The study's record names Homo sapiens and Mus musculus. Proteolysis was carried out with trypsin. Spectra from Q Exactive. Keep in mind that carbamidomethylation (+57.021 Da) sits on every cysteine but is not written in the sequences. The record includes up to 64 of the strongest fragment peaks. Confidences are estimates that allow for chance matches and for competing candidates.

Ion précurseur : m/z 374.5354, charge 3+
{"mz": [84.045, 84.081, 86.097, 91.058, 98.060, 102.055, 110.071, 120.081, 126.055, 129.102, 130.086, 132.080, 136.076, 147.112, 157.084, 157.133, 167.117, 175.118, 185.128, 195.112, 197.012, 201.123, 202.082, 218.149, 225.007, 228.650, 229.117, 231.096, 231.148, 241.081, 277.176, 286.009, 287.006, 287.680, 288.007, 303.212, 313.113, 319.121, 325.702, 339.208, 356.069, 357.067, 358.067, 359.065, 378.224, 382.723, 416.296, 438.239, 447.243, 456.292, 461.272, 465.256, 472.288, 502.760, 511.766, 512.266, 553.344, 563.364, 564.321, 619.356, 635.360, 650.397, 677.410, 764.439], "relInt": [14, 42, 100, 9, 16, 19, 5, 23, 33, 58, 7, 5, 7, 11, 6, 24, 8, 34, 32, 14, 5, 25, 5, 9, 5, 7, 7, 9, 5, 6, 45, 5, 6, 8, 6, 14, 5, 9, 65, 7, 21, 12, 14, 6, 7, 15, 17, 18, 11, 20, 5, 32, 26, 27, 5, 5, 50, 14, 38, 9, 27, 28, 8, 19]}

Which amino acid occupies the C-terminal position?
R (arginine).

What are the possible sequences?
VEESNFLKR
How sure: 99%
Other candidates: none in contention

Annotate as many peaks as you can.
86.10 is imm L/I; 84.08 is imm K-NH3; 175.12 is y1; 502.76 is y8-H2O++; 201.12 is a2; 120.08 is imm F; 764.44 is y6; 102.06 is imm E; 438.24 is y7-H2O++; 416.30 is y3; 382.72 is y6++; 303.21 is y2; 84.05 is imm E-H2O; 563.36 is y4; 447.24 is y7++; 677.41 is y5; 339.21 is y5++; 229.12 is b2; 512.27 is y8++ isotope; 511.77 is y8++

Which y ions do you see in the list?
y1, y2, y3, y4, y5, y6, y7 and y8.

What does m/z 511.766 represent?
Peak at m/z 511.766, assigned y8++: the last 8 residues (EESNFLKR), charge 2+.

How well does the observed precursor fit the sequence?
The calculated m/z equals 374.5365; accordingly, the error equals -2.9 ppm.